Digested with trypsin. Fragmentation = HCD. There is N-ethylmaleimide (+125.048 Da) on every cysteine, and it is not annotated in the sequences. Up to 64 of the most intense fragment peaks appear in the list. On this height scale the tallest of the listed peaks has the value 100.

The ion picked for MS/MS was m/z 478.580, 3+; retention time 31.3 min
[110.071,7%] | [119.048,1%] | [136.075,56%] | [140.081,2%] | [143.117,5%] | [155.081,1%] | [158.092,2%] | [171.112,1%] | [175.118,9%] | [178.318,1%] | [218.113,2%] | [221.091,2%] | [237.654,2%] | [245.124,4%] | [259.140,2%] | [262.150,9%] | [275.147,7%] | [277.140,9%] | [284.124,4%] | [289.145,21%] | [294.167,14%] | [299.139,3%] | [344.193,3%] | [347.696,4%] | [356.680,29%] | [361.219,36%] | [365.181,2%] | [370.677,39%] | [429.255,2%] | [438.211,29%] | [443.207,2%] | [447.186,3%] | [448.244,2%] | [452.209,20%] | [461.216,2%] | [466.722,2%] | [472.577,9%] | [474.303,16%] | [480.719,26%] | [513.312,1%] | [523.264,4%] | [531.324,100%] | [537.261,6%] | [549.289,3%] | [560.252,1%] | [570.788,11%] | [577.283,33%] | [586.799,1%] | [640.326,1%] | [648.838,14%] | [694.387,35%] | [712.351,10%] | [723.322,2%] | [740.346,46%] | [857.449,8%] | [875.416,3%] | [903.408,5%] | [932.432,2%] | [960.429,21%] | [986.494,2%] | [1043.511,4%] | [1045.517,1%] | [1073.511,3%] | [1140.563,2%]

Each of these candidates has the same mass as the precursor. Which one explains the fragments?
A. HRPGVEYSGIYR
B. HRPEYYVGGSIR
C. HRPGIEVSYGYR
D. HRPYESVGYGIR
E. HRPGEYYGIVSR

E - HRPGEYYGIVSR. b and y ions with a match: 8 for A, 6 for B, 8 for C, 6 for D and 27 for E.

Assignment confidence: secure
Assignments:
mz,ion
110.07,immonium H
136.08,immonium Y
143.12,int GI-CO
155.08,int PG
158.09,y1-NH3
171.11,int GI
175.12,y1
221.09,int YG
237.65,y4^2
245.12,y2-NH3
262.15,y2
277.14,b2-NH3
284.12,int PGE
289.15,b5^2
294.17,b2
344.19,y3-NH3
347.70,y6^2
361.22,y3
370.68,b6^2
443.21,b7-H2O^2
447.19,int PGEY
448.24,b4
452.21,b7^2
472.58,precursor-H2O^3
474.30,y4
480.72,b8^2
513.31,y5-H2O
531.32,y5
537.26,b9^2
549.29,a5
560.25,b5-NH3
570.79,y10^2
577.28,b5
586.80,b10^2
640.33,y11-NH3^2
648.84,y11^2
694.39,y6
712.35,a6
723.32,b6-NH3
740.35,b6
857.45,y7
875.42,a7
903.41,b7
932.43,a8
960.43,b8
986.49,y8
1043.51,y9
1045.52,a9
1073.51,b9
1140.56,y10